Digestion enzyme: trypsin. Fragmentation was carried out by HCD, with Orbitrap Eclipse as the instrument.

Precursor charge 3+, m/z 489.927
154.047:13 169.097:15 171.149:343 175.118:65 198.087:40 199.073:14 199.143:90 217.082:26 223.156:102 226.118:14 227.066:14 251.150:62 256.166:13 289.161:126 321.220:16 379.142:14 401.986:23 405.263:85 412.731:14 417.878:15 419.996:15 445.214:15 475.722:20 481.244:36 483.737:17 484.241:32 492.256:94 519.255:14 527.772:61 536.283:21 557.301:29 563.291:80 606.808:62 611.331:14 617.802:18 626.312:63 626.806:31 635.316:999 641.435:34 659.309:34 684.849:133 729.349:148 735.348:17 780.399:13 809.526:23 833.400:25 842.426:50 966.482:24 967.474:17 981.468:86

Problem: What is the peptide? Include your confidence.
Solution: {"VVGSAAPARPASDGGR": "very high"}

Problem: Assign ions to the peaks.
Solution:
175.118 → y1 +R
289.161 → y3 +GG
659.309 → y7
492.256 → y10(2+) +PAR
527.772 → y11(2+) +A
563.291 → y12(2+) +A
606.808 → y13(2+) +S
635.316 → y14(2+) +G
684.849 → y15(2+) +V
199.143 → b2 +VV
256.166 → b3 +G
966.482 → y10-NH3
483.737 → y10-NH3(2+)
519.255 → y11-NH3(2+)
626.312 → y14-H2O(2+)
626.806 → y14-NH3(2+)
171.149 → a2
169.097 → internal AP

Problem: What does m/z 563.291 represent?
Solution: The peak at m/z 563.291 belongs to y12(2+), i.e. the last 12 residues (AAPARPASDGGR), charge 2+.